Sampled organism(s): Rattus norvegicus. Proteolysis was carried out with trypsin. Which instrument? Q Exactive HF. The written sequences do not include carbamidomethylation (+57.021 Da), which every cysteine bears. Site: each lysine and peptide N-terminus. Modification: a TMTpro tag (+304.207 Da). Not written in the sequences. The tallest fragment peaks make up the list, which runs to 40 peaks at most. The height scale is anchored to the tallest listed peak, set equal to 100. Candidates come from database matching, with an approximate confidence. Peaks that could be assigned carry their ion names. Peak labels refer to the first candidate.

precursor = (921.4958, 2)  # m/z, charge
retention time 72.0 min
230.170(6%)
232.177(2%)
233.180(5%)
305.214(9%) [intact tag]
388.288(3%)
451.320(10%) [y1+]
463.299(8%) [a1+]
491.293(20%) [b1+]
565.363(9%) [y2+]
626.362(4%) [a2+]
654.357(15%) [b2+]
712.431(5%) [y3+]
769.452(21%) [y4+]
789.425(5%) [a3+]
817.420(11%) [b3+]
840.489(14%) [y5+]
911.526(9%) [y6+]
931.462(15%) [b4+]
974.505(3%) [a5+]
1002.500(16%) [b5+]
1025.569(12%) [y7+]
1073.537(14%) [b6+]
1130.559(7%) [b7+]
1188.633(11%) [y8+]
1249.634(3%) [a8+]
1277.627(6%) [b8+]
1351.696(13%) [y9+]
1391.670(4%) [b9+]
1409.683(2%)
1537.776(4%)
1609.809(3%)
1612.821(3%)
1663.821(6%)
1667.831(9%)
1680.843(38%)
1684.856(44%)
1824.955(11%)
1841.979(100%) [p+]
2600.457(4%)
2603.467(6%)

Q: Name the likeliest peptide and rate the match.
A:
* WYYNAAGFNK - 99%

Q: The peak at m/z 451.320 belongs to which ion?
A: m/z 451.320: y1+, the last residue (K), charge 1+.

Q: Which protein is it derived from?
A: Cytochrome b-c1 complex subunit 7 (Uqcrb, K3W4V0), residues 20 to 29.